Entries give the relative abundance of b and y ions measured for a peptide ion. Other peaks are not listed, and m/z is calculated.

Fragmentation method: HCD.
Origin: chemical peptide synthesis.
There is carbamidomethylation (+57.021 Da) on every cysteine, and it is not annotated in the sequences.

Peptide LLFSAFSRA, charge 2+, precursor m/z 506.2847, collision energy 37
mz=227.175 abundance=245 assignment=b2
mz=246.156 abundance=13 assignment=y2
mz=333.188 abundance=53 assignment=y3
mz=374.244 abundance=4 assignment=b3
mz=480.257 abundance=180 assignment=y4
mz=551.294 abundance=260 assignment=y5
mz=638.326 abundance=600 assignment=y6
mz=785.394 abundance=999 assignment=y7
mz=898.478 abundance=112 assignment=y8

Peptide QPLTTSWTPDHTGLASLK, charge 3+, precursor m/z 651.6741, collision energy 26
mz=147.113 abundance=112 assignment=y1
mz=226.119 abundance=14 assignment=b2
mz=260.197 abundance=41 assignment=y2
mz=339.203 abundance=23 assignment=b3
mz=347.229 abundance=24 assignment=y3
mz=413.743 abundance=105 assignment=y8++
mz=471.256 abundance=22 assignment=y9++
mz=519.783 abundance=641 assignment=y10++
mz=570.306 abundance=472 assignment=y11++
mz=588.372 abundance=137 assignment=y6
mz=663.346 abundance=284 assignment=y12++
mz=683.325 abundance=45 assignment=b12++
mz=689.419 abundance=107 assignment=y7
mz=706.862 abundance=845 assignment=y13++
mz=757.386 abundance=999 assignment=y14++
mz=768.378 abundance=53 assignment=b14++
mz=807.910 abundance=487 assignment=y15++
mz=826.478 abundance=60 assignment=y8
mz=864.452 abundance=269 assignment=y16++
mz=903.955 abundance=18 assignment=b17++
mz=941.505 abundance=41 assignment=y9
mz=1038.558 abundance=365 assignment=y10
mz=1139.605 abundance=51 assignment=y11

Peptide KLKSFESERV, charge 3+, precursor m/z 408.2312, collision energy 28
mz=118.086 abundance=19 assignment=y1
mz=242.186 abundance=149 assignment=b2
mz=245.635 abundance=43 assignment=y4++
mz=274.187 abundance=87 assignment=y2
mz=302.694 abundance=12 assignment=b5++
mz=367.216 abundance=23 assignment=b6++
mz=370.281 abundance=16 assignment=b3
mz=383.690 abundance=10 assignment=y6++
mz=403.230 abundance=292 assignment=y3
mz=490.262 abundance=999 assignment=y4
mz=491.254 abundance=378 assignment=y8++
mz=547.796 abundance=354 assignment=y9++
mz=553.304 abundance=20 assignment=b9++
mz=604.382 abundance=17 assignment=b5
mz=619.305 abundance=410 assignment=y5
mz=766.373 abundance=112 assignment=y6
mz=853.405 abundance=492 assignment=y7
mz=981.500 abundance=14 assignment=y8

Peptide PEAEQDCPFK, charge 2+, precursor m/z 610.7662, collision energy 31
mz=147.113 abundance=234 assignment=y1
mz=227.103 abundance=740 assignment=b2
mz=298.140 abundance=310 assignment=b3
mz=391.234 abundance=308 assignment=y3
mz=427.182 abundance=86 assignment=b4
mz=551.265 abundance=329 assignment=y4
mz=666.292 abundance=178 assignment=y5
mz=670.268 abundance=180 assignment=b6
mz=794.350 abundance=270 assignment=y6
mz=830.299 abundance=127 assignment=b7
mz=923.393 abundance=315 assignment=y7
mz=994.430 abundance=999 assignment=y8
mz=1123.472 abundance=617 assignment=y9

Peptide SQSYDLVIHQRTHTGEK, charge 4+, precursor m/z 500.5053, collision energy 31
mz=147.113 abundance=433 assignment=y1
mz=216.098 abundance=579 assignment=b2
mz=303.130 abundance=35 assignment=b3
mz=333.177 abundance=111 assignment=y3
mz=365.188 abundance=103 assignment=y9+++
mz=402.883 abundance=125 assignment=y10+++
mz=434.225 abundance=98 assignment=y4
mz=435.906 abundance=60 assignment=y11+++
mz=473.600 abundance=180 assignment=y12+++
mz=478.749 abundance=307 assignment=y8++
mz=511.943 abundance=164 assignment=y13+++
mz=547.279 abundance=608 assignment=y9++
mz=566.297 abundance=300 assignment=y14+++
mz=575.289 abundance=181 assignment=b15+++
mz=586.291 abundance=104 assignment=b10++
mz=595.308 abundance=564 assignment=y15+++
mz=603.821 abundance=751 assignment=y10++
mz=618.303 abundance=125 assignment=b16+++
mz=653.355 abundance=592 assignment=y11++
mz=709.897 abundance=386 assignment=y12++
mz=767.410 abundance=999 assignment=y13++

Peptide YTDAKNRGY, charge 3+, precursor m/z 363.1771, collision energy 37
mz=354.693 abundance=209 assignment=y6++
mz=395.204 abundance=221 assignment=y3
mz=509.247 abundance=999 assignment=y4
mz=637.342 abundance=554 assignment=y5
mz=708.379 abundance=350 assignment=y6

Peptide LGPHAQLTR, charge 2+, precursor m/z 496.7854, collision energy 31
mz=171.113 abundance=32 assignment=b2
mz=175.119 abundance=91 assignment=y1
mz=268.166 abundance=15 assignment=b3
mz=276.167 abundance=48 assignment=y2
mz=363.206 abundance=487 assignment=y6++
mz=389.251 abundance=64 assignment=y3
mz=405.224 abundance=65 assignment=b4
mz=409.730 abundance=6 assignment=b8++
mz=411.733 abundance=999 assignment=y7++
mz=440.243 abundance=895 assignment=y8++
mz=476.262 abundance=59 assignment=b5
mz=517.309 abundance=211 assignment=y4
mz=588.346 abundance=607 assignment=y5
mz=604.320 abundance=33 assignment=b6
mz=717.404 abundance=24 assignment=b7
mz=725.405 abundance=280 assignment=y6
mz=818.452 abundance=15 assignment=b8
mz=822.458 abundance=82 assignment=y7
mz=879.480 abundance=61 assignment=y8